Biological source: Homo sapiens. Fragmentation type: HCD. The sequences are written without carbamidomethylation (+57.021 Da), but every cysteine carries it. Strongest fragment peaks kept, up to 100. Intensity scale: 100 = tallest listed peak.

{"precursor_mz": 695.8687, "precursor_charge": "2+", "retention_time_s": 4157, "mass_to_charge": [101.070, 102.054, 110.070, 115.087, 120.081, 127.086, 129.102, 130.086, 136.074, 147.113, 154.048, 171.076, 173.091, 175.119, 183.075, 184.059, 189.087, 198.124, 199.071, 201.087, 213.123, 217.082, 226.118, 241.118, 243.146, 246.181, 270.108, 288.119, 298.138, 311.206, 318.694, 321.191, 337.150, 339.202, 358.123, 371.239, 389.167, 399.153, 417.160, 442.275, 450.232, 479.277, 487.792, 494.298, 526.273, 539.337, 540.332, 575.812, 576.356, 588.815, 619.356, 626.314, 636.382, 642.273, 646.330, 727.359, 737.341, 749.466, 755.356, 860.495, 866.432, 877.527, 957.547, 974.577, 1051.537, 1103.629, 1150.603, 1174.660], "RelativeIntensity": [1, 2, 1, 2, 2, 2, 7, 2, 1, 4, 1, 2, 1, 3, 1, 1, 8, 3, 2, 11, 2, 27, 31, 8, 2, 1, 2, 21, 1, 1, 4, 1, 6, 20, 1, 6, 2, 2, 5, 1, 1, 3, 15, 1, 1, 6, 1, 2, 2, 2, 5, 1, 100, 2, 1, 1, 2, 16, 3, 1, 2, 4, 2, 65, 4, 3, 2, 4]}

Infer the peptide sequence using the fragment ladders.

A precursor at m/z 695.8687 with charge 2+ means a neutral mass of 1389.723 Da.

y ions in order from the C-terminus, measured from water plus a proton (19.018):
y1 175.119: +156.101 = R
y3 371.239: +196.120 = a gap (could be P + V, in either order)
y4 442.275: +71.036 = A
y6 636.382: +194.107 = perhaps P + P
y7 749.466: +113.084 = L/I
y8 877.527: +128.061 = Q
y9 974.577: +97.050 = P
y10 1103.629: +129.052 = E
y11 1174.660: +71.031 = A
Delta (MH+ - last y): 216.07 = a gap (could be D + T, or E + S, in either order)

Beginning at a proton (1.007), read the b ions from the N-terminus:
b2 217.082: +216.075 = a gap (could be D + T, or E + S, in either order)
b3 288.119: +71.037 = A
b4 417.160: +129.041 = E
b6 642.273: +225.113 = a gap (could be P + Q, in either order)
b7 755.356: +113.083 = L/I

These steps get as far as {216.075}AEPQL{194.107}A{196.120}R, leaving the gaps open. Read L as L or I.

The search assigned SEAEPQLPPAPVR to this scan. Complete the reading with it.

SE weighs 216.075, for the gap of 216.075.
PP weighs 194.106, for the gap of 194.107.
PV weighs 196.121, for the gap of 196.120.
Calculated mass 1389.725 Da; observed 1389.723 Da.

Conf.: almost certain
Explained peaks: 101.070 (Q immonium) | 102.054 (E immonium) | 173.091 (internal-EA-CO) | 175.119 (y1) | 183.075 (internal-EA-H2O) | 189.087 (a2) | 198.124 (internal-PQ-CO) | 199.071 (b2-H2O) | 201.087 (internal-EA) | 217.082 (b2) | 226.118 (internal-PQ) | 270.108 (b3-H2O) | 288.119 (b3) | 298.138 (internal-AEP) | 318.694 (y6++) | 339.202 (internal-PQL) | 371.239 (y3) | 389.167 (a4) | 399.153 (b4-H2O) | 417.160 (b4) | 442.275 (y4) | 479.277 (y9-NH3++) | 487.792 (y9++) | 619.356 (y6-NH3) | 636.382 (y6) | 642.273 (b6) | 727.359 (a7) | 737.341 (b7-H2O) | 749.466 (y7) | 755.356 (b7) | 860.495 (y8-NH3) | 877.527 (y8) | 957.547 (y9-NH3) | 974.577 (y9) | 1103.629 (y10) | 1174.660 (y11)